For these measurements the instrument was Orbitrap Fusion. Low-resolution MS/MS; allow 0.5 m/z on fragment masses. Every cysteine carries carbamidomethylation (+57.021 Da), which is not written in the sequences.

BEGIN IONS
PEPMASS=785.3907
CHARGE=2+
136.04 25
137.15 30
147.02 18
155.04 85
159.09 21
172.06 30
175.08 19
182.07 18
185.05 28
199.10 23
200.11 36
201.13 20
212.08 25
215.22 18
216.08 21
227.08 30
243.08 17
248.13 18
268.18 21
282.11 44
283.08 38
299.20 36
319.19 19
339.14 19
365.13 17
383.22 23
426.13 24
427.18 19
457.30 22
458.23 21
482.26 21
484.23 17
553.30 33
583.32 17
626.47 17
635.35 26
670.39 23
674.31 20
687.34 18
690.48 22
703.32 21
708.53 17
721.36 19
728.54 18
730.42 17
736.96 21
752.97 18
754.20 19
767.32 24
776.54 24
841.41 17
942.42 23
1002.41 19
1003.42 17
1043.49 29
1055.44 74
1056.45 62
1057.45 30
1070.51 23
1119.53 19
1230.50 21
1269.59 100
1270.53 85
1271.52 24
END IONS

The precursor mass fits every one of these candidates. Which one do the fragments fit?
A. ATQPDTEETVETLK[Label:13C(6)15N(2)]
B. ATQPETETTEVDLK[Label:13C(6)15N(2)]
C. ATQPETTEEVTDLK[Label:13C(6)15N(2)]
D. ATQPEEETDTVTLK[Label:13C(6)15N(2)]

(C)
Ion types: b and y; matched: 5 for A, 8 for B, 10 for C and 6 for D.

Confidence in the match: confident
Marked peaks:
y1 155.04
y2 268.18
y3 383.22
y4 484.23
y5 583.32
y7 841.41
y8 942.42
y9 1043.49
y11 1269.59
y11²⁺ 635.35
y1-H2O 137.15
y3-H2O 365.13
p-H2O²⁺ 776.54
y11 13C 1270.53